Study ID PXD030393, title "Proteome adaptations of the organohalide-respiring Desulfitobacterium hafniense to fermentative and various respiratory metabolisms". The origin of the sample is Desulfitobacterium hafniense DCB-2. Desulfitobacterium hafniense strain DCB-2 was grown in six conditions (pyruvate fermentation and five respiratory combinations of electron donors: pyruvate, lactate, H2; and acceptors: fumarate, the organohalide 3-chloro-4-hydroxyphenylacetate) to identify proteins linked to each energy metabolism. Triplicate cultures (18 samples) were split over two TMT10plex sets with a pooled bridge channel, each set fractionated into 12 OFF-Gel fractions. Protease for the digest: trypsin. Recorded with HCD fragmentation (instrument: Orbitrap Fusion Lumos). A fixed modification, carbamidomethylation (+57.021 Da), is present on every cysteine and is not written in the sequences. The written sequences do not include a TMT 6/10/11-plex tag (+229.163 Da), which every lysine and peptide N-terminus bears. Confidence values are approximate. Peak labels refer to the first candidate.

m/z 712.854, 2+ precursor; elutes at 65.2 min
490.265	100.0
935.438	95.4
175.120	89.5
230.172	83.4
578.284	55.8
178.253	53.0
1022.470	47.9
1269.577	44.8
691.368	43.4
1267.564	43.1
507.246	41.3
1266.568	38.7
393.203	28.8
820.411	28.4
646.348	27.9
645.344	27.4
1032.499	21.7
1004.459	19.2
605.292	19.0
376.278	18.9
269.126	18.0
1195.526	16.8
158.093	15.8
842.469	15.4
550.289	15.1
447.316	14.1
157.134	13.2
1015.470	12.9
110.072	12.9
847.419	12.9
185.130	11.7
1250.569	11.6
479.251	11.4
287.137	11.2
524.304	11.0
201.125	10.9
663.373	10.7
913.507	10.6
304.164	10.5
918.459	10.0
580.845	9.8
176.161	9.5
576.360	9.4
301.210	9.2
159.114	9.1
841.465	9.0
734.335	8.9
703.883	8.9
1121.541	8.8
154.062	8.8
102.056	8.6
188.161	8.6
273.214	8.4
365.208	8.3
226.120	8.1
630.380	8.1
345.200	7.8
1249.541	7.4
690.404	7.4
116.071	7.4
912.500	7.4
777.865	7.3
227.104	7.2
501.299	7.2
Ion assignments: {"175.120": "y(1) +R", "304.164": "y(2) +E", "490.265": "y(4) +SV", "605.292": "y(5) +D", "734.335": "y(6) +E", "847.419": "y(7) +L", "918.459": "y(8) +A", "1032.499": "y(9) +N", "393.203": "b(1) +M[+31.9898]", "507.246": "b(2) +N", "578.284": "b(3) +A", "691.368": "b(4) +L", "820.411": "b(5) +E", "935.438": "b(6) +D", "1022.470": "b(7) +S", "1121.541": "b(8) +V", "158.093": "y(1)-NH3", "287.137": "y(2)-NH3", "1015.470": "y(9)-NH3", "1004.459": "b(7)-H2O", "365.208": "a(1)", "479.251": "a(2)", "550.289": "a(3)", "663.373": "a(4)", "157.134": "internal AL-CO", "185.130": "internal AL", "102.056": "E immonium", "230.172": "intact tag"}
Hits:
1) M[+31.9898]NALEDSVER, probability 90%
Modifications: dioxidation on M1
Bond coverage: 9 of 9
Protein match: ATP-dependent zinc metalloprotease FtsH (ftsH, B8FZD0)
Protein positions: 387-396
Organism: Desulfitobacterium hafniense
Measured neutral mass: 1423.693 Da
Residues the ladder does not order: none